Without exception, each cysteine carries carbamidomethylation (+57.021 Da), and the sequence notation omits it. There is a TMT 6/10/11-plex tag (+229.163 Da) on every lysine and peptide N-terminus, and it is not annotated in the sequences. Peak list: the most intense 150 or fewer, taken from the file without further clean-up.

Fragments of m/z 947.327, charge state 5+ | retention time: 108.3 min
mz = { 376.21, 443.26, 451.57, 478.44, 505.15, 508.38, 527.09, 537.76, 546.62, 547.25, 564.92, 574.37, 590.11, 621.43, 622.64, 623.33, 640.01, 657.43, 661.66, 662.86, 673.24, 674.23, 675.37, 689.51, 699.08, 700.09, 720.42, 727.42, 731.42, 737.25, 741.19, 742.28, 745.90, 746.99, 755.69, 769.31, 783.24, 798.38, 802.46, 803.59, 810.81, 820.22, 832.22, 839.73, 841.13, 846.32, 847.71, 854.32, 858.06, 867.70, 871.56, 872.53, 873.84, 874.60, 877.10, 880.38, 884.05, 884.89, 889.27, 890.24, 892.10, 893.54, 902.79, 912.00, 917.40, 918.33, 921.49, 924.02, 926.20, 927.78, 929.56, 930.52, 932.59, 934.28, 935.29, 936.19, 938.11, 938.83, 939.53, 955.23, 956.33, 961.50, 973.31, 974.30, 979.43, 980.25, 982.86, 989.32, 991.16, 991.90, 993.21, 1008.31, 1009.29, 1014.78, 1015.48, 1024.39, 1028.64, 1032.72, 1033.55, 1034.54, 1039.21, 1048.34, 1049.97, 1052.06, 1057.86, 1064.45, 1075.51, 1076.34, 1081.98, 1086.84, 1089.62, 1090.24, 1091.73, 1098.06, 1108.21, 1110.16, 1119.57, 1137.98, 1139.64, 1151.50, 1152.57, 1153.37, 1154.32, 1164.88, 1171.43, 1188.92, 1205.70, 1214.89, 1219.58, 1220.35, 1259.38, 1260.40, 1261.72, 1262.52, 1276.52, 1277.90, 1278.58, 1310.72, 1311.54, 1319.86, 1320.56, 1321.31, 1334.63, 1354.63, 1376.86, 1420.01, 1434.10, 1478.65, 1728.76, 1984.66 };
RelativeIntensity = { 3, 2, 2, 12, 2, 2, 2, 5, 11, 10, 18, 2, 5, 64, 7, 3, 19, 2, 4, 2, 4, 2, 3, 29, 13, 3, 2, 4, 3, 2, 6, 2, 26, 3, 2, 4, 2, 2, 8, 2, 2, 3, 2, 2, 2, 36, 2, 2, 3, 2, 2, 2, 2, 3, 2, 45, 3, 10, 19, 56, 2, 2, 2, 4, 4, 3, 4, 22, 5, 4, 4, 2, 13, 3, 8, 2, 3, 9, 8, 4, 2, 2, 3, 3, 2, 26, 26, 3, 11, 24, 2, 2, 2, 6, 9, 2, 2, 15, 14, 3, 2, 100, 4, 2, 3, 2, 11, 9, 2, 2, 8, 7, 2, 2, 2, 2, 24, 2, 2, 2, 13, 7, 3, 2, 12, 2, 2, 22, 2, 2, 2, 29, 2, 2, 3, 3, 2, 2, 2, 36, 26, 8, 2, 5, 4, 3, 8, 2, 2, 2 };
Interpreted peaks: y(1) +K at 376.21, y(7)++ at 478.44, y(9)++ +WH at 640.01, y(10)++ +V at 689.51, y(11)++ +I at 745.90, y(13)++ +SL at 846.32, y(18)++ at 1089.62, y(19)++ +Y at 1171.43, y(20)++ +S at 1214.89, y(22)++ +PI at 1319.86, y(22)+++ at 880.38, y(24)++ +DI at 1434.10, b(5) at 1015.48, b(6)++ +I at 564.92, b(7)++ +L at 621.43, b(12)++ at 884.89, b(14)++ +VD at 991.90, b(15)++ +I at 1048.34, b(30)+++ at 1260.40, y(8)-NH3 at 1075.51, y(16)++ or b(14)-H2O++ at 982.86, y(8)-NH3 M+1 at 1076.34
Rank 1: DKAELILPN(+0.98)GQEVDIPISYLTSVSSLIVWHPANPAEK (70%); or another sequence or form (30%)
Precursor neutral mass: 4731.599 Da

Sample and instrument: Biological source: Mus musculus. The protein sample was treated with trypsin for digestion. Fragmentation used: CID. Fragment masses are of low resolution, good to about 0.5 m/z.